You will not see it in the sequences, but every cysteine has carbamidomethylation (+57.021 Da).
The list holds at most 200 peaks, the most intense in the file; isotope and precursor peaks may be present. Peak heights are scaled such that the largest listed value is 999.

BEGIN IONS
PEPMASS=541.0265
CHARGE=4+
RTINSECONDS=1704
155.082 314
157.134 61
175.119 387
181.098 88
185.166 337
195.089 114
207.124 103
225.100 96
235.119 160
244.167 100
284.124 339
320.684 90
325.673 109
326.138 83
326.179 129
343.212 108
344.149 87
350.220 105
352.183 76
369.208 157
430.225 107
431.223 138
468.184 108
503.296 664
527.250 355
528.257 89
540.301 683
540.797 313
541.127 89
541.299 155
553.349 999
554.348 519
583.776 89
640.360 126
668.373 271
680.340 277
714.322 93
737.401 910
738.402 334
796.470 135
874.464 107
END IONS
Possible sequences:
1. LVHGGSEVFHSHHPHGGTIR (good)
Modified residues: none
Backbone bonds with an ion: 7 of 19
Measured neutral mass: 2160.077 Da
Ions assigned: y7 (737.401); y5 (503.296); y1 (175.119); a2 (185.166); y7 M+1 (738.402); b7 (680.340); int(HP) (235.119); y7²⁺ (369.208); y6 (640.360); int(HG) (195.089); y8 (874.464); b3 (350.220); int(HP-CO) (207.124); int(HS) (225.100); y6²⁺ (320.684)

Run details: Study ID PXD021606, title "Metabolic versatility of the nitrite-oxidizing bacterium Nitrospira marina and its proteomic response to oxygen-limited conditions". The sample was taken from Nitrospira marina Nb-295. Experimental condition: strain: Nb-295; material: cells. Proteins were cut into peptides with trypsin. MS used: Q Exactive.